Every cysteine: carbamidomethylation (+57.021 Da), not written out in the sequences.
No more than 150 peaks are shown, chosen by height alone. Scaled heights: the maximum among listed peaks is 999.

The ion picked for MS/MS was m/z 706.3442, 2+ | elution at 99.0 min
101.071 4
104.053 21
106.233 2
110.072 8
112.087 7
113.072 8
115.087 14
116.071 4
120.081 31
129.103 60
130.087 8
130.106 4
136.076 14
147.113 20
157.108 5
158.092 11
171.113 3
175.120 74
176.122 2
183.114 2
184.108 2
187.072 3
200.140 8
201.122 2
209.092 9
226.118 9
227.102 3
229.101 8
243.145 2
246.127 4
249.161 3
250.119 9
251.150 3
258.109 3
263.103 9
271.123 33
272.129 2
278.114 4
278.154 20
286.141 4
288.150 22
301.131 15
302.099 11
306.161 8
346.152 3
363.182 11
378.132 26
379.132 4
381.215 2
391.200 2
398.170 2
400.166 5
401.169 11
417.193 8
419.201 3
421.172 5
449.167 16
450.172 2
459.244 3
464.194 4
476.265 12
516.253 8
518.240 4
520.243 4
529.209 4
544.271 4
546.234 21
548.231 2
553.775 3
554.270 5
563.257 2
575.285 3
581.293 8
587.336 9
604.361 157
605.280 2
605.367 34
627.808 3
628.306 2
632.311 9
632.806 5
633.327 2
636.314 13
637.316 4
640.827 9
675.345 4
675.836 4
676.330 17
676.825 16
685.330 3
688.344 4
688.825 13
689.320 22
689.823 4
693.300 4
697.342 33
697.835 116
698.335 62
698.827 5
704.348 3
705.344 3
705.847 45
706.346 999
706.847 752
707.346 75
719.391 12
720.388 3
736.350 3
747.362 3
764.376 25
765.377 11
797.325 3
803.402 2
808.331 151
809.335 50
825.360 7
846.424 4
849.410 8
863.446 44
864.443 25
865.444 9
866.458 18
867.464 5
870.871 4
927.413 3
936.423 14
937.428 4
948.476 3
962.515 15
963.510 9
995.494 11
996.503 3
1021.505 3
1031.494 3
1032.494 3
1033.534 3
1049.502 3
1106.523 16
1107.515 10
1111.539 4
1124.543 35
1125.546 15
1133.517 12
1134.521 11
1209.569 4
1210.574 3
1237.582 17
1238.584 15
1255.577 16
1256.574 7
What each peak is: 175.120 -> y1 | 306.161 -> y2 | 363.182 -> y3 | 476.265 -> y4 | 604.361 -> y5 | 719.391 -> y6 | 866.458 -> y7 | 995.494 -> y8 | 1124.543 -> y9 | 640.827 -> y10²⁺ | 288.150 -> b2 | 417.193 -> b3 | 546.234 -> b4 | 693.300 -> b5 | 808.331 -> b6 | 936.423 -> b7 | 1049.502 -> b8 | 1106.523 -> b9 | 553.775 -> b9²⁺ | 1237.582 -> b10 | 157.108 -> y1-H2O | 158.092 -> y1-NH3 | 346.152 -> y3-NH3 | 459.244 -> y4-NH3 | 587.336 -> y5-NH3 | 554.270 -> y9-NH3²⁺ | 632.311 -> y10-NH3²⁺ | 271.123 -> b2-NH3 | 400.166 -> b3-NH3 | 529.209 -> b4-NH3 | 1031.494 -> b8-H2O | 516.253 -> b8-H2O²⁺ | 518.240 -> a4 | 697.342 -> prec-H2O²⁺ | 697.835 -> prec-NH3²⁺ | 706.346 -> prec²⁺ | 171.113 -> int IG | 263.103 -> int FD | 391.200 -> int FDK | 520.243 -> int EFDK | 104.053 -> imm(M) | 112.087 -> imm(R-NH3) | 120.081 -> imm(F) | 176.122 -> y1+i | 272.129 -> b2-NH3+i | 605.367 -> y5+i | 632.806 -> y10-NH3²⁺+i | 698.335 -> prec-NH3²⁺+i | 706.847 -> prec²⁺+i | 707.346 -> prec²⁺+2i | 720.388 -> y6+i | 809.335 -> b6+i | 867.464 -> y7+i | 937.428 -> b7+i | 996.503 -> y8+i | 1032.494 -> b8-H2O+i | 1125.546 -> y9+i | 1238.584 -> b10+i
Suggested sequence: MREEFDKIGMR, near certain
Modifications: none
Elemental formula: C59H98N18O18S2
Theoretical neutral mass: 1410.6748 Da
Explained intensity: 79%
Precursor neutral mass: 1410.674 Da

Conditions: Source species: Homo sapiens. The sample: material: cell line; strain: PEO1. The digestion used trypsin. Frag. method: HCD.